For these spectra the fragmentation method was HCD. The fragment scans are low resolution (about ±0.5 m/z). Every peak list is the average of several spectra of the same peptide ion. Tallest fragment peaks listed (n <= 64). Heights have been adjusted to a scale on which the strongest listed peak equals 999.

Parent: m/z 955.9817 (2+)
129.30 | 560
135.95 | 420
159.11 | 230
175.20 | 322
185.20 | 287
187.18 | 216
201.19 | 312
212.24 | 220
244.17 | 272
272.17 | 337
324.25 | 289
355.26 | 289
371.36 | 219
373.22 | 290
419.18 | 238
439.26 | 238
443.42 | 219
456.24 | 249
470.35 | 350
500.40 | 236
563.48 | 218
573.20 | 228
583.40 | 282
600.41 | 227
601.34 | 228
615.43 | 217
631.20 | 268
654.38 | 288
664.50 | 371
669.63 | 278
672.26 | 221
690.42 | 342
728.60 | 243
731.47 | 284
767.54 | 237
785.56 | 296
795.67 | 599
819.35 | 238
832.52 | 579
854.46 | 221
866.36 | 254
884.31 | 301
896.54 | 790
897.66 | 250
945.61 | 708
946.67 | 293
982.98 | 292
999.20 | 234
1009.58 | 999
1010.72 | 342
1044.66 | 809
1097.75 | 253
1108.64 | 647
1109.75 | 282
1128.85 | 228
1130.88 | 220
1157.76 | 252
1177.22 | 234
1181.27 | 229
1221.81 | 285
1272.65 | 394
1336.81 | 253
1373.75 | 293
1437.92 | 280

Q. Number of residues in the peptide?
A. Residues: 17.

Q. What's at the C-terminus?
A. R = arginine.

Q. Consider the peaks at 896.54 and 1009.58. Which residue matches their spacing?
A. A residue mass of 113.08, that of leucine or isoleucine (L/I), matches the observed gap of 113.04.

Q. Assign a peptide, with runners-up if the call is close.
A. DGVTTTDIVLTMTQM[Oxidation]LR, probability 0.85; or DGVTTTDIVLTM[Oxidation]TQMLR, probability 0.10
These differ only in where the modification sits.

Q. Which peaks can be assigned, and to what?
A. 175.20 y1 | 244.17 a3 | 272.17 b3 | 355.26 b4-H2O | 373.22 b4 | 456.24 b5-H2O | 563.48 y4 | 664.50 y5 | 672.26 b7-H2O | 690.42 b7 | 896.54 y7 | 897.66 y7 M+1 | 1009.58 y8 | 1010.72 y8 M+1 | 1108.64 y9 | 1109.75 y9 M+1 | 1221.81 y10 | 1336.81 y11 | 1437.92 y12

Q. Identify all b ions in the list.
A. b3, b4 and b7.

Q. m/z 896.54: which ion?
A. m/z 896.54 = y7; the last 7 residues (TMTQMLR), charge 1+.

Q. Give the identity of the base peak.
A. m/z 1009.58 = y8; the last 8 residues (LTMTQMLR), charge 1+.

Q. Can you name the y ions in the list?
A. y1, y4, y5, y7, y8, y9, y10, y11 and y12.